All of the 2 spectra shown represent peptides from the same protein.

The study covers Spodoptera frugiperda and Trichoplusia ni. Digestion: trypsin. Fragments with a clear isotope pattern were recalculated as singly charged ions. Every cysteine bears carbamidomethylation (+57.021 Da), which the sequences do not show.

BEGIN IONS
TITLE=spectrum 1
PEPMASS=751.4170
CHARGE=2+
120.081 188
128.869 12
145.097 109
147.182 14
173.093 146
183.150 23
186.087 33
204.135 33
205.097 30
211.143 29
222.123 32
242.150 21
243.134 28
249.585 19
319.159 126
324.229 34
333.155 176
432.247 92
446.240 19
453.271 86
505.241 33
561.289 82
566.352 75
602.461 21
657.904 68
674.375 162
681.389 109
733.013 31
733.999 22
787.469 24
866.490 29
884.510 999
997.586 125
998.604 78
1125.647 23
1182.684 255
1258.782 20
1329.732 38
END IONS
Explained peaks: y2 +GK 204.135, y3 +D 319.159, y4 +I 432.247, y5 +E 561.289, y6 +L 674.375, y7 +I 787.469, y8 +P 884.510, y9 +L 997.586, y10 +Q 1125.647, y11 +G 1182.684, y12 +F 1329.732, b2 +TA 173.093, b5 +FGQ 505.241, y8-H2O 866.490, a2 145.097, internal-LP-CO 183.150, internal-GQ 186.087, internal-FG 205.097, internal-LP 211.143, internal-QL 242.150, internal-LE 243.134, internal-LPI 324.229, internal-FGQ 333.155, internal-FGQL 446.240, internal-PILE 453.271, internal-PILEI 566.352, imm F 120.081
Proposed peptide: TAFGQLPILEIDGK (confidence 99%)

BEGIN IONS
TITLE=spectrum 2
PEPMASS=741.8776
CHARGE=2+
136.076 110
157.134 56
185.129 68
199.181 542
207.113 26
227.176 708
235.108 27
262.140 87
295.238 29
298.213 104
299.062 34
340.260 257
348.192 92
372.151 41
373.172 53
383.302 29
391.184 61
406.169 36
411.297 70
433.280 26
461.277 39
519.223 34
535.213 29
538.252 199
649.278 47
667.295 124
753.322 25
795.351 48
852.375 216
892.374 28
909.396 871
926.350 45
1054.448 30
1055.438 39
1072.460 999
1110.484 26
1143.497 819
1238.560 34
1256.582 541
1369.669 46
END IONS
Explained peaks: y2 +DK 262.140, y3 +E 391.184, y4 +F 538.252, y5 +E 667.295, y6 +Q 795.351, y7 +G 852.375, y8 +G 909.396, y9 +Y 1072.460, y10 +A 1143.497, y11 +L 1256.582, y12 +L 1369.669, b2 +LL 227.176, b3 +L 340.260, b4 +A 411.297, y3-H2O 373.172, y5-H2O 649.278, y8-NH3 892.374, y9-H2O 1054.448, y9-NH3 1055.438, y11-H2O 1238.560, a2 199.181, a4 383.302, internal-LA-CO 157.134, internal-LA 185.129, internal-AY-CO 207.113, internal-AY 235.108, internal-LLA 298.213, internal-LAY 348.192, internal-GGQE 372.151, internal-YGGQ 406.169, internal-LLAY 461.277, imm Y 136.076
Proposed peptide: LLLAYGGQEFEDK (confidence 99%)

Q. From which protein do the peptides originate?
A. glutathione transferase (LOC113497263, A0A7E5VWQ0, Trichoplusia ni).

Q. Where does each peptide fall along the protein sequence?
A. LLLAYGGQEFEDK (20-32), TAFGQLPILEIDGK (47-60).

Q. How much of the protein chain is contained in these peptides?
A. 27 of 205 residues covered (13%).